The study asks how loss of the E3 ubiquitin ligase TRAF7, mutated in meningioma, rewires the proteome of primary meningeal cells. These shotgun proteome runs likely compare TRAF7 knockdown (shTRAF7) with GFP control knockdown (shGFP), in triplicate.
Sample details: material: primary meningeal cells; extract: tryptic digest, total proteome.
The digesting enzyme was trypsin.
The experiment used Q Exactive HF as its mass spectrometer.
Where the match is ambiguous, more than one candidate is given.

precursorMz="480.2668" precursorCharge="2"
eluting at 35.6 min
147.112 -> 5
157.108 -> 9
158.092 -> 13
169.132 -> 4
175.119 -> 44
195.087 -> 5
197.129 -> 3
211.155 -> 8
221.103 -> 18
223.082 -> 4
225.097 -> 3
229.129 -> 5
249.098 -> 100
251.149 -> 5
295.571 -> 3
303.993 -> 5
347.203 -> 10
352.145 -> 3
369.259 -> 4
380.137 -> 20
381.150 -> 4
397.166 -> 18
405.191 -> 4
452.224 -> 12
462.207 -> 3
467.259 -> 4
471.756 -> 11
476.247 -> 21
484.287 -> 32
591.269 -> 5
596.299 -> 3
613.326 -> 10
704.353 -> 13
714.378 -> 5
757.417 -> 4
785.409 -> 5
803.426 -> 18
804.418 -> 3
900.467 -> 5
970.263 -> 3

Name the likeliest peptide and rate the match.
1. RVLDETAR [99%]

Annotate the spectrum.
175.12 = y1, 484.29 = b4, 476.25 = y4, 803.43 = y7, 704.35 = y6, 158.09 = y1-NH3, 471.76 = precursor-NH3^2, 613.33 = b5, 347.20 = y3, 157.11 = y1-H2O, 591.27 = y5, 229.13 = y2-NH3, 785.41 = b7, 714.38 = b6, 369.26 = b3, 757.42 = a7, 467.26 = b4-NH3, 596.30 = b5-NH3

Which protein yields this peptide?
Lamin-B2 (LMNB2, Q03252), residues 105 to 112.

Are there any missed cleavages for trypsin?
Yes; the enzyme missed 1, after R1.

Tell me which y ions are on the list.
y1, y3, y4, y5, y6 and y7.

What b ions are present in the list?
b3, b4, b5, b6 and b7.